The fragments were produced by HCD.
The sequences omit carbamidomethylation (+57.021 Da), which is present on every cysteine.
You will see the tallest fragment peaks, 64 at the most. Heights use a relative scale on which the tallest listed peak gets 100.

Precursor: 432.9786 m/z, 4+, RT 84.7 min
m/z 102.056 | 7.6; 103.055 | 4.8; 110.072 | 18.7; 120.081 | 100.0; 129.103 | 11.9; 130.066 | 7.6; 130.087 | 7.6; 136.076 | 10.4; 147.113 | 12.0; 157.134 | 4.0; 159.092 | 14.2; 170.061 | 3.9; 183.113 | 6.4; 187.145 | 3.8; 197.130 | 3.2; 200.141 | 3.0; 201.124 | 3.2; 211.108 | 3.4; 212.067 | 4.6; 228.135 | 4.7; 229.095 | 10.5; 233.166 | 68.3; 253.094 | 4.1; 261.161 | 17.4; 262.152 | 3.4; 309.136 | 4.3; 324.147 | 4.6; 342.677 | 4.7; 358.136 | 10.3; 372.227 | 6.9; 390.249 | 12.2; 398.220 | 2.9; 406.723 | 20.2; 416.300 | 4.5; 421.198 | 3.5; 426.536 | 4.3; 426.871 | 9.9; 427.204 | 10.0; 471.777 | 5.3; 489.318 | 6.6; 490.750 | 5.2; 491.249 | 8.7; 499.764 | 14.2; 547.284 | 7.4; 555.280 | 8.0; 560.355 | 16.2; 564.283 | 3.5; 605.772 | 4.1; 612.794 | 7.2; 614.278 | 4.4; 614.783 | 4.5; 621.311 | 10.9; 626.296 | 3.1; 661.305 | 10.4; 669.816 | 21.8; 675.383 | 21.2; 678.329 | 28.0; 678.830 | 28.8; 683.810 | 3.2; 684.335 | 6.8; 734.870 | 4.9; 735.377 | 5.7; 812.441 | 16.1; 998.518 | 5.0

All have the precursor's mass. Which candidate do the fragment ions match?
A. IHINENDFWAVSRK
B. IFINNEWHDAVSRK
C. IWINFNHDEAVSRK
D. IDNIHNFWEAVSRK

B: IFINNEWHDAVSRK.

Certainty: very high, 99%
Peak identities: E immonium at 102.06 | H immonium at 110.07 | F immonium at 120.08 | y1-18 at 129.10 | y1-17 at 130.09 | y1 at 147.11 | W immonium at 159.09 | int. IN-28 at 200.14 | int. IN at 228.14 | int. NN at 229.10 | a2 at 233.17 | int. HD at 253.09 | b2 at 261.16 | int. WH at 324.15 | int. NNE at 358.14 | y3 at 390.25 | y7^2 at 406.72 | y4 at 489.32 | y8-17^2 at 491.25 | y8^2 at 499.76 | y9-18^2 at 555.28 | y5 at 560.36 | y9^2 at 564.28 | y10-17^2 at 612.79 | y10^2 at 621.31 | y11-17^2 at 669.82 | y6 at 675.38 | y11^2 at 678.33 | y11^2 iso1 at 678.83 | y12^2 at 734.87 | y12^2 iso1 at 735.38 | y7 at 812.44 | y8 at 998.52